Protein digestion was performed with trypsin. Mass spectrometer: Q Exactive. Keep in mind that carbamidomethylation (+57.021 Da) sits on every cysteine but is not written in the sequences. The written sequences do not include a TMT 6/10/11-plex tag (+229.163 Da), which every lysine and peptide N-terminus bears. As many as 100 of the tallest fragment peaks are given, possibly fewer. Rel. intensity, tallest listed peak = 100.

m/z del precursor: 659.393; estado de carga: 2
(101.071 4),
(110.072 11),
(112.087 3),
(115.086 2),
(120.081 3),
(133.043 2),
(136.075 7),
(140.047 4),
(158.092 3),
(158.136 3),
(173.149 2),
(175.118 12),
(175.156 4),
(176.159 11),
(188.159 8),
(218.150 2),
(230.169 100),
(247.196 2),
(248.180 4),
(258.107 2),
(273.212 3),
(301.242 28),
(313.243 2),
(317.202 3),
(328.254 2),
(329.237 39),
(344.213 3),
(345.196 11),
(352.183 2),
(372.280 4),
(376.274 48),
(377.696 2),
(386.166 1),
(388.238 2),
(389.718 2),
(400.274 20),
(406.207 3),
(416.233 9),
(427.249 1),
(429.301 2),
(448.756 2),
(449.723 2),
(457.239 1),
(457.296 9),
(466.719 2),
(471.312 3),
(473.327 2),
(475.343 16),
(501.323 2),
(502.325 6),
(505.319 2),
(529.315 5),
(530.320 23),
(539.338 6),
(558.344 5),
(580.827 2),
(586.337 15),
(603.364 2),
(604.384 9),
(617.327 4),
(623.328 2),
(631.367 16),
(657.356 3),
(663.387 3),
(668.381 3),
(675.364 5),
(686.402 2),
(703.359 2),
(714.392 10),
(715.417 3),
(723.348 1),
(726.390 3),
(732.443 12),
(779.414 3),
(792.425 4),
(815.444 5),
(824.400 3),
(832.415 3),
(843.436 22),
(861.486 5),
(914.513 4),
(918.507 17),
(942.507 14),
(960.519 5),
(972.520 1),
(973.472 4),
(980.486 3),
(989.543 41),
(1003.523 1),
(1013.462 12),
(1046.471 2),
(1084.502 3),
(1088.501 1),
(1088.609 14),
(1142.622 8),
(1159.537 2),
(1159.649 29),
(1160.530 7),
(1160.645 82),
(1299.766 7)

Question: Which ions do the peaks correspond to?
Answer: 376.274 = y1 +K, 475.343 = y2 +V, 604.384 = y3 +E, 732.443 = y4 +Q, 861.486 = y5 +E, 918.507 = y6 +G, 989.543 = y7 +A, 329.237 = b1 +V, 400.274 = b2 +A, 457.296 = b3 +G, 586.337 = b4 +E, 714.392 = b5 +Q, 843.436 = b6 +E, 942.507 = b7 +V, 715.417 = y4-NH3, 972.520 = y7-NH3, 301.242 = a1, 372.280 = a2, 429.301 = a3, 558.344 = a4, 686.402 = a5, 815.444 = a6, 914.513 = a7, 258.107 = internal AGE, 386.166 = internal AGEQ, 101.071 = immonium Q, 230.169 = intact tag

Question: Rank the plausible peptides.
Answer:
* VAGEQEVK (prob. 99%)

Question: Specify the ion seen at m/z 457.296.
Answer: The signal at m/z 457.296 is annotated b3: the first 3 residues (VAG), charge 1+.

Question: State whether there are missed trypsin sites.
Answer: Count: 0.

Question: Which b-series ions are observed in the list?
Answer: b1, b2, b3, b4, b5, b6 and b7.

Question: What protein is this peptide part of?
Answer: Rad50/SbcC-type AAA domain-containing protein (NEMVEDRAFT_v1g95776, A7RWC6), residues 42 to 49.